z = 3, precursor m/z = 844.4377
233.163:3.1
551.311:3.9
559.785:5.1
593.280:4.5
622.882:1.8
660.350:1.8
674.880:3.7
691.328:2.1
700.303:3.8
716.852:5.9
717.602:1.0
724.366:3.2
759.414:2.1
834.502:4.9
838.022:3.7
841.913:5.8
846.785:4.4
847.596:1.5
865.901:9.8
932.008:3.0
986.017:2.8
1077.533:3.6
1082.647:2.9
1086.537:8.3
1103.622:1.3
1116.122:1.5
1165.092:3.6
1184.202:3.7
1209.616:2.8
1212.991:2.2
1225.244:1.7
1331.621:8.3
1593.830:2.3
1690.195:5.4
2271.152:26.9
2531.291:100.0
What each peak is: 2531.291 is p | 2271.152 is y19 | 1086.537 is y18(2+) | 1331.621 is b11 | 551.311 is y9(2+) | 1077.533 is y18-H2O(2+) | 233.163 is a2 | 986.017 is b16(2+) | 1209.616 is y20(2+) | 691.328 is b6 | 759.414 is y7 | 660.350 is y6
ID: LFVEDSIHDQFVQK(hib)VVEEVGK - 0.35

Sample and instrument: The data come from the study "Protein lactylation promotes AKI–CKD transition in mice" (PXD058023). Organism(s): Mus musculus. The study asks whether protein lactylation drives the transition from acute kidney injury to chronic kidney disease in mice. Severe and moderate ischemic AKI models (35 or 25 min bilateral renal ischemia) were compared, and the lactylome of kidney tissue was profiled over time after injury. Digested with trypsin. Mass spectrometer used: timsTOF Pro. Multiply charged fragments may be listed at their singly charged m/z, since the data were charge-deconvoluted.